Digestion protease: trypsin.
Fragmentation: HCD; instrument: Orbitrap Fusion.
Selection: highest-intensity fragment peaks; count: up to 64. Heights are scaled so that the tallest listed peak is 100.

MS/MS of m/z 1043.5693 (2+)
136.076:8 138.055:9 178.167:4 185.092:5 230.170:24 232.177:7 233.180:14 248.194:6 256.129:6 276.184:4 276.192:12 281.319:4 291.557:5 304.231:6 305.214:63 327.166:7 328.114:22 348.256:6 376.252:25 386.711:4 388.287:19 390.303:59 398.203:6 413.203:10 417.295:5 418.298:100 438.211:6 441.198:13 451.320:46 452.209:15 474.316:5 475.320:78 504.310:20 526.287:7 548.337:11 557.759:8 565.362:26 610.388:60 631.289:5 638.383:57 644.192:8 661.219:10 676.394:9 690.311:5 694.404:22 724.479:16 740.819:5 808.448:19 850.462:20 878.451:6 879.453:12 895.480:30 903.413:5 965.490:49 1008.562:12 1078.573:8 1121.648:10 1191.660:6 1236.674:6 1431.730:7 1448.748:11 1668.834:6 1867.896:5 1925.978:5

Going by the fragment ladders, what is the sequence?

Precursor m/z 1043.5693 at 2+ works out to 2085.124 Da neutral mass.

y series, read from the C-terminus, beginning at water plus a proton (19.018):
y1 451.320: +432.302 = K(+304.21)
y2 565.362: +114.042 = N
y3 694.404: +129.042 = E
y4 808.448: +114.044 = N
y5 895.480: +87.032 = S
y6 1008.562: +113.082 = L/I
y7 1121.648: +113.086 = L/I
y8 1236.674: +115.026 = D
y10 1448.748: +212.074 = maybe D + P; order not shown
y12 1668.834: +220.086 = maybe G + Y; order not shown
Step from the last y ion to MH+: 417.30 = L/I with the terminal +304.21

Series: b; read from: N-terminus; start: a proton (1.007):
b1 418.298: +417.291 = L/I with the terminal +304.21
b2 475.320: +57.022 = G
b3 638.383: +163.063 = Y
b5 850.462: +212.079 = maybe D + P; order not shown
b6 965.490: +115.028 = D
b7 1078.573: +113.083 = L/I
b8 1191.660: +113.087 = L/I

So far the sequence reads [+304.2071]-LGY(212.079 Da)DLLSNENK[+304.2071], with masses in place of the unread parts. L = Leu or Ile.

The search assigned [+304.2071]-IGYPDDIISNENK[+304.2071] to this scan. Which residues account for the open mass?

PD accounts for the 212.079 gap (calc. 212.080).
Its calculated mass is 2085.124 Da, and the precursor gives 2085.124.

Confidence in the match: almost certain
Annotated peaks: 418.298 [b1] | 475.320 [b2] | 305.214 [whole tag] | 610.388 [a3] | 390.303 [a1] | 638.383 [b3] | 965.490 [b6] | 451.320 [y1] | 895.480 [y5] | 565.362 [y2] | 328.114 [int. PDD] | 694.404 [y3] | 850.462 [b5] | 808.448 [y4] | 441.198 [int. PDDI] | 1008.562 [y6] | 1448.748 [y10] | 548.337 [y2-NH3] | 1121.648 [y7] | 676.394 [y3-H2O] | 136.076 [immonium Y] | 1078.573 [b7] | 1431.730 [y10-NH3] | 1236.674 [y8] | 1668.834 [y12] | 878.451 [y5-NH3] | 1191.660 [b8]